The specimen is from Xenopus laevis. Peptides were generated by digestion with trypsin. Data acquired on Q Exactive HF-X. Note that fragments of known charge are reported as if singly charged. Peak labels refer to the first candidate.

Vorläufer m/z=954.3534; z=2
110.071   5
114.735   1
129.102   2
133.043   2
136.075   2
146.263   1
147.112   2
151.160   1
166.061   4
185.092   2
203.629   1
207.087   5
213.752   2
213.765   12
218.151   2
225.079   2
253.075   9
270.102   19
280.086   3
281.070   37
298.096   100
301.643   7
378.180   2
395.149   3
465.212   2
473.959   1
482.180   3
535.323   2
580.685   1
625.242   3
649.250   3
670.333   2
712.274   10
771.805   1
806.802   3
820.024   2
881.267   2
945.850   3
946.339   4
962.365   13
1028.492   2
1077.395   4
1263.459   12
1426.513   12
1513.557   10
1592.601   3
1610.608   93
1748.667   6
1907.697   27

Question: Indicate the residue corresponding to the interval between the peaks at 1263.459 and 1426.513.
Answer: The residue matching the gap of 163.054 is tyrosine (Y), residue mass 163.063.

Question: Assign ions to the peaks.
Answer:
- 110.071: imm H
- 129.102: y1-H2O
- 133.043: a1
- 136.075: imm Y
- 147.112: y1
- 185.092: internal PS
- 218.151: y2
- 270.102: a2
- 280.086: b2-H2O
- 298.096: b2
- 378.180: y3
- 395.149: b3
- 465.212: y4
- 482.180: b4
- 625.242: y5
- 649.250: internal PSYGED
- 712.274: y6
- 946.339: b8
- 962.365: y8
- 1077.395: y9
- 1263.459: y11
- 1426.513: y12
- 1513.557: y13
- 1592.601: y14-H2O
- 1610.608: y14
- 1907.697: precursor

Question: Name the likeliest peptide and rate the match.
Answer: {"C[Carbamidomethyl]HPSYGEDSYSC[Carbamidomethyl]SC[Carbamidomethyl]AK": "confident"}

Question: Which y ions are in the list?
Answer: y1, y2, y3, y4, y5, y6, y8, y9, y11, y12, y13 and y14.

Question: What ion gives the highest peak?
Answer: What appears at m/z 298.096 is b2, namely the first 2 residues (CH), charge 1+.

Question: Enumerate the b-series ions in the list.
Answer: b2, b3, b4 and b8.